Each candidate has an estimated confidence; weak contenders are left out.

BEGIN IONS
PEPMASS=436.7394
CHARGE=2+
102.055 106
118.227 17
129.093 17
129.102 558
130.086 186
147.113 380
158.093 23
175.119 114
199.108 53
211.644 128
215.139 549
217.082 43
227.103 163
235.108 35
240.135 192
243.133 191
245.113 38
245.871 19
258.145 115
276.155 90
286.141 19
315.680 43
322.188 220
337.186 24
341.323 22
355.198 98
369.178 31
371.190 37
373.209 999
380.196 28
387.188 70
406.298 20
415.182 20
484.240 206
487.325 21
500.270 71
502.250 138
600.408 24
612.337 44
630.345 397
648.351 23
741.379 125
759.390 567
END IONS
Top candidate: IEKEPEK
P(correct): 99%
PTMs: none | Formula: C38H65N9O14 | Precursor mass error: -1.0 ppm | Source protein: NAD-dependent malic enzyme 1 (mleA, P54572) | Specificity: one end was not made by the enzyme | Stretches of unproven order: none
Fragment annotation:
imm(E) 102.06
y1-H2O 129.10
y1-NH3 130.09
y1 147.11
internal-EP-CO 199.11
a2 215.14
internal-EP 227.10
b2 243.13
y2-H2O 258.15
y2 276.16
y5^2+ 315.68
y3-H2O 355.20
internal-EKE-H2O 369.18
y6-H2O^2+ 371.19
y3 373.21
y6^2+ 380.20
internal-EKE 387.19
y4-H2O 484.24
b4 500.27
y4 502.25
y5-H2O 612.34
y5 630.35
y6-H2O 741.38
y6 759.39

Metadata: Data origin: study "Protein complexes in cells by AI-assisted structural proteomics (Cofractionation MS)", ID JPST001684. The sample under study is from Bacillus subtilis subsp. subtilis str. 168. Recorded for this sample: strain: 168. The digest was prepared with trypsin. The spectra were recorded on Q Exactive.